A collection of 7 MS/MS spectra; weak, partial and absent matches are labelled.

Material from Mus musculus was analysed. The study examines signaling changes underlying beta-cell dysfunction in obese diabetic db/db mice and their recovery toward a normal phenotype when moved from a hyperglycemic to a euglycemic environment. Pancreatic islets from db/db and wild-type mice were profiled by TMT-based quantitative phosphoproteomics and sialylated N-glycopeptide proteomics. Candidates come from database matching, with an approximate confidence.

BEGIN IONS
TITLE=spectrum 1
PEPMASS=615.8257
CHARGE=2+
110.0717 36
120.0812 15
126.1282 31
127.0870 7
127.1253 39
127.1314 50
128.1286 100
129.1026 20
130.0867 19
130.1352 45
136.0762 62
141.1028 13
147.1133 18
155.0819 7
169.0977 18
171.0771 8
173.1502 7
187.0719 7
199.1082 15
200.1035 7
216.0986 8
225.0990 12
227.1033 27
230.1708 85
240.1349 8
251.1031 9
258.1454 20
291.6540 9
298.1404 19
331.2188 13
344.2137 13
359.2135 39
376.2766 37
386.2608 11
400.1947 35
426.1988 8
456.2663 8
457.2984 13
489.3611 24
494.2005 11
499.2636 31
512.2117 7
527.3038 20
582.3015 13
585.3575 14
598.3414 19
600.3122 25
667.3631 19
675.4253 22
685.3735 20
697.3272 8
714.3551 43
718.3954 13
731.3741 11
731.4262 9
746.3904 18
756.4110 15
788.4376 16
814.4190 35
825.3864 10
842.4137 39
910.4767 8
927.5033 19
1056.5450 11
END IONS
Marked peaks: b6 = 714.3551; b7 = 842.4137; a7 = 814.4190; b3 = 400.1947; b4 = 499.2636; b5 = 600.3122; y2-H2O = 258.1454; y1-H2O = 129.1026; y1-NH3 = 130.0867; y1 = 147.1133; b5-H2O = 582.3015; b7-NH3 = 825.3864; b5-H2O++ = 291.6540; b6-NH3 = 697.3272
Suggested sequence: RQN[Deamidated]VTNQLEK (confidence 75%); alternatively RQ[Deamidated]NVTNQLEK (confidence 25%)
Source protein: Glycosyltransferase 8 domain-containing protein 1 (Glt8d1, Q6NSU3)

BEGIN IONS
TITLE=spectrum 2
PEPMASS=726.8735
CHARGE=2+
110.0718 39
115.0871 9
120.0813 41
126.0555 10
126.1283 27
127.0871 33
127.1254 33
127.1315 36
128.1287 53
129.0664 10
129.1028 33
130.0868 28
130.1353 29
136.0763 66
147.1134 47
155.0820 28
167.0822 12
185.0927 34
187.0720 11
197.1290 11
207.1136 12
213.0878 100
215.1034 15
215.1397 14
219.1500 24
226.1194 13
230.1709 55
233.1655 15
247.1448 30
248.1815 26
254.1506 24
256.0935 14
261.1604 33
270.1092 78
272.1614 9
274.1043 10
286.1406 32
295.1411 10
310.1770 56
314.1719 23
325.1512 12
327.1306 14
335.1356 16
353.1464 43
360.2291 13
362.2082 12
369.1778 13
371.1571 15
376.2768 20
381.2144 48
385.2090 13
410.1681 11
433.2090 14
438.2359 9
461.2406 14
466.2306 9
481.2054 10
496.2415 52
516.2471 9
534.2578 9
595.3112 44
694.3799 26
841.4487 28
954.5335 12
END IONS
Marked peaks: int. GPN[Deamidated] = 270.1092; imm. Y = 136.0763; y2 = 310.1770; y4 = 496.2415; y3 = 381.2144; y1 = 147.1134; y5 = 595.3112; imm. F = 120.0813; y1-H2O = 129.1028; int. VDA = 286.1406; y7 = 841.4487; y1-NH3 = 130.0868; y6 = 694.3799; int. GTL-H2O = 254.1506; int. VVD = 314.1719; int. PN[Deamidated]GT = 371.1571; int. N[Deamidated]GT-H2O = 256.0935; int. GPN[Deamidated]G = 327.1306; int. FVVD = 461.2406; b3 = 226.1194; int. LFV = 360.2291; int. VVDA = 385.2090; int. TLF = 362.2082; y8 = 954.5335; int. N[Deamidated]GT = 274.1043; b6-H2O = 481.2054; b2 = 129.0664; int. GTL = 272.1614
Suggested sequence: AGPN[Deamidated]GTLFVVDAYK (confidence 99%)
Elemental formula: C67H101N15O21 | Monoisotopic mass: 1451.7296 Da | Source protein: Adipocyte plasma membrane-associated protein (Apmap, Q9D7N9) | Residues whose order the peaks leave open: A1-G2, N4-T6

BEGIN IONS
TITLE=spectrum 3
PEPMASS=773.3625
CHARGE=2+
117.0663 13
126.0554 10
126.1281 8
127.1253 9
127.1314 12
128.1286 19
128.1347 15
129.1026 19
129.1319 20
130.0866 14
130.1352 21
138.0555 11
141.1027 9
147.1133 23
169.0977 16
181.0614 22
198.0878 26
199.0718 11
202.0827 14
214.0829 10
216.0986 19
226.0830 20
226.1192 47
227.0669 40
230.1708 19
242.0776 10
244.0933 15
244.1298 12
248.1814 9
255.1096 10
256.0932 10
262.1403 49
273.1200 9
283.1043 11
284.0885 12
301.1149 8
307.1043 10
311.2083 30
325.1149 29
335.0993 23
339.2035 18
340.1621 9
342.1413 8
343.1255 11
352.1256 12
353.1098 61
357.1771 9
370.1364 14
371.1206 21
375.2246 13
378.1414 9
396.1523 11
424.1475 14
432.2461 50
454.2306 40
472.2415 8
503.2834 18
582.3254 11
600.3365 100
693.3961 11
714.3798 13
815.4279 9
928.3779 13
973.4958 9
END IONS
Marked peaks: y6 = 600.3365; y4 = 432.2461; y2 = 262.1403; int. PAG = 226.1192; int. PAGLD = 454.2306; b2-NH3 = 227.0669; y1 = 147.1133; b4-NH3 = 371.1206; b2-H2O = 226.0830; a2 = 216.0986; y1-H2O = 129.1026; int. PAGL = 339.2035; y5 = 503.2834; int. PA = 169.0977; b2 = 244.0933; y1-NH3 = 130.0866; b4-H2O = 370.1364; int. NS = 202.0827; b10-H2O = 928.3779; y3 = 375.2246; y7 = 714.3798; y2-H2O = 244.1298; b3-NH3 = 284.0885; b3-H2O = 283.1043; y6-H2O = 582.3254; int. PA-CO = 141.1027; int. AGLD = 357.1771; y10 = 973.4958; a3 = 273.1200; int. NPAG = 340.1621; y8 = 815.4279; b3 = 301.1149
Suggested sequence: QN[Deamidated]GSANSATNPAGLDK (confidence 95%)
Elemental formula: C61H100N20O27 | Monoisotopic mass: 1544.7067 Da | Source protein: Testican-2 (Spock2, Q9ER58) | Residues whose order the peaks leave open: Q1-N2, S4-N6, S7-A8

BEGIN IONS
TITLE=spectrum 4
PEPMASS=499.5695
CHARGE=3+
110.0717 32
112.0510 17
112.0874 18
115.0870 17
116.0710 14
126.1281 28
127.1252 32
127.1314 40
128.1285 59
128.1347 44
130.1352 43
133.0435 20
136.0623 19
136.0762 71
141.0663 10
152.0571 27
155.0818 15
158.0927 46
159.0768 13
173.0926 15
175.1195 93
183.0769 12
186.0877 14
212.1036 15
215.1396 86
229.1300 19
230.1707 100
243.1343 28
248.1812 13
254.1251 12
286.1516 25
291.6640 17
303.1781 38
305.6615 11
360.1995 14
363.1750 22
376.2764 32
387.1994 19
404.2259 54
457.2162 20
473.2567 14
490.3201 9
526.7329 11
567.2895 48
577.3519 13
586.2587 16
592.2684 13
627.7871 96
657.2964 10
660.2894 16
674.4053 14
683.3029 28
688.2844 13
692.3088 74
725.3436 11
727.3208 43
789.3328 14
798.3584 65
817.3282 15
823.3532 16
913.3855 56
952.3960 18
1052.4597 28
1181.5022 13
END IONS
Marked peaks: y11++ = 627.7871; y1 = 175.1195; a2 = 215.1396; y12++ = 692.3088; imm. Y = 136.0762; y7 = 798.3584; y8 = 913.3855; y4 = 404.2259; y5 = 567.2895; y1-NH3 = 158.0927; y6 = 727.3208; y3 = 303.1781; b2 = 243.1343; y9-NH3 = 1052.4597; y12-H2O++ = 683.3029; y3-NH3 = 286.1516; imm. C(cam) = 133.0435; int. ANRN[Deamidated] = 457.2162; y2-NH3 = 229.1300; y4-NH3 = 387.1994; imm. R-NH3 = 112.0874; int. AN = 186.0877; y10++ = 592.2684; int. TG = 159.0768; y9-NH3++ = 526.7329; int. TG-H2O = 141.0663
Suggested sequence: IEANRN[Deamidated]AC[Carbamidomethyl]YTGAR (confidence 55%); alternatively IEAN[Deamidated]RNAC[Carbamidomethyl]YTGAR (confidence 45%)
Source protein: Plexin-B2 (Plxnb2, B2RXS4)

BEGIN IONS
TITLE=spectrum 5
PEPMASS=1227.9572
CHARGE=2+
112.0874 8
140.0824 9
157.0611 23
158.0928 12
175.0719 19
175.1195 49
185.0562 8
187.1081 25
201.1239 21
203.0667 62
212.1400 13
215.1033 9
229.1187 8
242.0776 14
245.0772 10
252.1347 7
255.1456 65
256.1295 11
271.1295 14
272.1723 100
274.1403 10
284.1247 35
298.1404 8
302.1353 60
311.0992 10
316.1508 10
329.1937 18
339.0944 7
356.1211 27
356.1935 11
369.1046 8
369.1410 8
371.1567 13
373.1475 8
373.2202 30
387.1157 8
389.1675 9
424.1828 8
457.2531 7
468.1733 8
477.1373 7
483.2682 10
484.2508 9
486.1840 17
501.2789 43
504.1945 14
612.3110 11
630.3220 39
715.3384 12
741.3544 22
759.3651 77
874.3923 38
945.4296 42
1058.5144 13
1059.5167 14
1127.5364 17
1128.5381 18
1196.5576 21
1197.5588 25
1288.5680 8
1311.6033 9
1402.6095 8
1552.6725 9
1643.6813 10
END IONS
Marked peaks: y2 = 272.1723; y6 = 759.3651; y2-NH3 = 255.1456; b2 = 203.0667; b3 = 302.1353; y1 = 175.1195; y4 = 501.2789; y8 = 945.4296; y5 = 630.3220; y7 = 874.3923; b3-H2O = 284.1247; y3 = 373.2202; int. VS = 187.1081; y6-H2O = 741.3544; int. DI-CO = 201.1239; a2 = 175.0719; y10-H3PO4 isotope = 1128.5381; b5-H2O = 486.1840; y10-H3PO4 = 1127.5364; y9 isotope = 1059.5167; b5 = 504.1945; y9 = 1058.5144; b4-H2O = 371.1567; y1-NH3 = 158.0928; y5-H2O = 612.3110; y3-NH3 = 356.1935; a3 = 274.1403; int. SDI = 316.1508; y4-H2O = 483.2682; int. DE = 245.0772; int. DV = 215.1033; b4 = 389.1675; y4-NH3 = 484.2508; int. SDI-H2O = 298.1404; int. DI = 229.1187; b2-H2O = 185.0562; imm. R-NH3 = 112.0874
Suggested sequence: SDVSDIGS[Phospho]DNC[Carbamidomethyl]S[Phospho]LADEEQTPR (confidence 99%)
Elemental formula: C89H145N27O48P2S | Monoisotopic mass: 2453.8931 Da | Source protein: Brefeldin A-inhibited guanine nucleotide-exchange protein 3 (Arfgef3, Q3UGY8) | Residues whose order the peaks leave open: S1-D2, I6-S12

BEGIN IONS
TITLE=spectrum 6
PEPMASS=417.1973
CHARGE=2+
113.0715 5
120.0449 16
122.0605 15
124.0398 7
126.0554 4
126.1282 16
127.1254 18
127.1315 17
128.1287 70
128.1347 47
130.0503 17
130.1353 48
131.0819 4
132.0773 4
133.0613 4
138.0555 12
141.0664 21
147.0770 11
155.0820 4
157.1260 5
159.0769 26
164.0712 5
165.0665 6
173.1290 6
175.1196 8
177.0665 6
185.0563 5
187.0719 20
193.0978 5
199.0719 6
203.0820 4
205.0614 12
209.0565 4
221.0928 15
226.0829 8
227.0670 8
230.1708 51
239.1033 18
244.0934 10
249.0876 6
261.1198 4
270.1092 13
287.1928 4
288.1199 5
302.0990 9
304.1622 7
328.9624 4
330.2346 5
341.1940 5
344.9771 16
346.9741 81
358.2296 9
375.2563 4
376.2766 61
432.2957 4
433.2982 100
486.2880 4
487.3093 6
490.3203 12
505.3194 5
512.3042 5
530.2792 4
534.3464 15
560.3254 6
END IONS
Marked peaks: no ion series assigned
Suggested sequence: unknown

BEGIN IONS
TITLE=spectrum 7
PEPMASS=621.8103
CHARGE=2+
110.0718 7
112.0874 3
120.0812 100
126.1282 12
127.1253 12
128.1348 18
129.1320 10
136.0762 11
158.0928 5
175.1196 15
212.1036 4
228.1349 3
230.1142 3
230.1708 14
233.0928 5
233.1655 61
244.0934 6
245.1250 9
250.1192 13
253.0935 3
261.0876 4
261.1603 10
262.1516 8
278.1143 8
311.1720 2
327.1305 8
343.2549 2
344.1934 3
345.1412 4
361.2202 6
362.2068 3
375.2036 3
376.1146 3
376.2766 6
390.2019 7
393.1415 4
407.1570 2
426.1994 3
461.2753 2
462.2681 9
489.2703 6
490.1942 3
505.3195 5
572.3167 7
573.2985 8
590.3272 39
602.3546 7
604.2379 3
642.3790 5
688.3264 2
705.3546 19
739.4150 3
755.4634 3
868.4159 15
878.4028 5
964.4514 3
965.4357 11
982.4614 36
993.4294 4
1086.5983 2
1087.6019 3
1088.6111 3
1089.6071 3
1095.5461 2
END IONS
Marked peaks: no ion series assigned
Suggested sequence: unknown